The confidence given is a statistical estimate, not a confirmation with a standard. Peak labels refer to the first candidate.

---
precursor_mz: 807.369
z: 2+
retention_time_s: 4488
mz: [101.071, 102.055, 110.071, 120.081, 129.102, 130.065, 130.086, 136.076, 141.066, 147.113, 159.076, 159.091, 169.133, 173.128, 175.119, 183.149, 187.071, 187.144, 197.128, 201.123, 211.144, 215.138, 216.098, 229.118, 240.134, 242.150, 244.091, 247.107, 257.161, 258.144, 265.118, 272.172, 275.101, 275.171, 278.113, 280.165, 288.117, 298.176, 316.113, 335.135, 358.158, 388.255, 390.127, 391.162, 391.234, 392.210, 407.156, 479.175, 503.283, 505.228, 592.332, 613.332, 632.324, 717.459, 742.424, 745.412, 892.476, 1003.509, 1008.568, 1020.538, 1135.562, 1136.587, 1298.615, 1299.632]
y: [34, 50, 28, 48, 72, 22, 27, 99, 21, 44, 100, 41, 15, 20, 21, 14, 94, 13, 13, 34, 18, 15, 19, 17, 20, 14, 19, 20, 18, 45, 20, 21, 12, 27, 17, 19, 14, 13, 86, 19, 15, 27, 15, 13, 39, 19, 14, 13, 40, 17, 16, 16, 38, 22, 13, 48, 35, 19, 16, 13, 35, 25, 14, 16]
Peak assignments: 147.113: y1, 275.171: y2, 388.255: y3, 503.283: y4, 632.324: y5, 745.412: y6, 892.476: y7, 1020.538: y8, 1135.562: y9, 1298.615: y10, 187.071: b2, 316.113: b3, 479.175: b4, 129.102: y1-H2O, 130.086: y1-NH3, 257.161: y2-H2O, 258.144: y2-NH3, 1003.509: y8-NH3, 159.076: a2, 288.117: a3, 201.123: internal-DI-CO, 216.098: internal-DQ-CO, 229.118: internal-DI, 242.150: internal-IQ, 244.091: internal-DQ, 358.158: internal-LED, 391.162: internal-DQF, 407.156: internal-YDQ, 505.228: internal-FLED, 101.071: imm Q, 102.055: imm E, 120.081: imm F, 136.076: imm Y
Best hit: N[Deamidated]AEYDQFLEDIQK, near certain, 98%
Mods: deamidation on N1; Explained intensity: 67%; Bonds covered: 11 of 12; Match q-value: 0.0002; Observed mass: 1612.723 Da; Order not fixed by the main ion series: N1-A2

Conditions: The sample under study is from Drosophila melanogaster. Enzyme: trypsin. Precursors were fragmented using HCD; instrument: Q Exactive.